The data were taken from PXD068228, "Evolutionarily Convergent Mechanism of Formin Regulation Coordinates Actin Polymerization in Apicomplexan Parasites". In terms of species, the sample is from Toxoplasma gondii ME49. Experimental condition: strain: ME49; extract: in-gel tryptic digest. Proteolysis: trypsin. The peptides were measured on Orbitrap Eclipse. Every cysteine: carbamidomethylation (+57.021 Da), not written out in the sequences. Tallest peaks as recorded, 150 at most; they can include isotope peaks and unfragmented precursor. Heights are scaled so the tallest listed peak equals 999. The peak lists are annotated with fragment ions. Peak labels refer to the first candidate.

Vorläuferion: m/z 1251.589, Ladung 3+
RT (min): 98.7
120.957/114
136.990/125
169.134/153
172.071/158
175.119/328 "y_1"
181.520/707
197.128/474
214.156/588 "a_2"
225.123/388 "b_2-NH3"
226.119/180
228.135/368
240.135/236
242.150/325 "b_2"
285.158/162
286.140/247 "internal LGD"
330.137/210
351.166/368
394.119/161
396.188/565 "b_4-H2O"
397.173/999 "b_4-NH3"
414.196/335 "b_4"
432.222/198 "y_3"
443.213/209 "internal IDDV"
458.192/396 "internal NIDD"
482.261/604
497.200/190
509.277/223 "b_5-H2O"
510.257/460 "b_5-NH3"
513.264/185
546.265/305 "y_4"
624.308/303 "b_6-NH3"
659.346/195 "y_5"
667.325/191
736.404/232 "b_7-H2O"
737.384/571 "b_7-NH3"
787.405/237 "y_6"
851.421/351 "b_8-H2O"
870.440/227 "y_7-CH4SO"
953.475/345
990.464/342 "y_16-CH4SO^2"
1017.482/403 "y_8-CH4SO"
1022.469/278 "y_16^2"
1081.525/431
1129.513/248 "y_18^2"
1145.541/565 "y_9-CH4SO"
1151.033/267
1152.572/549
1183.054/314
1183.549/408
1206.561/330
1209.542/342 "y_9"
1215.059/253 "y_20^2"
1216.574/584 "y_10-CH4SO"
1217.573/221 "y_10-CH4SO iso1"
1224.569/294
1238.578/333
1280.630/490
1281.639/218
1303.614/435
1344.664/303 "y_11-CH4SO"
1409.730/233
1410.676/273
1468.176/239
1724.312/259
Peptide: QLGDINIDDVLQGNVDYDDLEKAQM[Oxidation]M[Oxidation]QLNQER [90%]
Modified residues: oxidation on M25 and oxidation on M26
Chemical formula: C155H250N44O60S2
Backbone bonds with an ion: 11 of 31
Protein's organism: Toxoplasma gondii